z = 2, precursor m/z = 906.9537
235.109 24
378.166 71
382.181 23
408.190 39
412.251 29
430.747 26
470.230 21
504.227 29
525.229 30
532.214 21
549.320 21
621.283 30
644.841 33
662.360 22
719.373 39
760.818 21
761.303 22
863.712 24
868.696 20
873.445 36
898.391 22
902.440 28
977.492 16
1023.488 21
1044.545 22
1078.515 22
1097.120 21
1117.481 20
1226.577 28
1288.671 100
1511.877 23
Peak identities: y8 (977.492) | y11 +PLT (1288.671) | y11++ (644.841) | b3 +YVD (378.166) | b4 +F (525.229) | internal LQMM (504.227)
ID: YVDFPLTEILQMMGR
Assignment confidence: 60%
Observed mass: 1811.893 Da

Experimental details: Sampled organism(s): Arabidopsis thaliana. The sample: extract: IgG bead affinity purification, in-gel tryptic digest. The peptides come from proteins digested with trypsin. The spectra were recorded on maXis.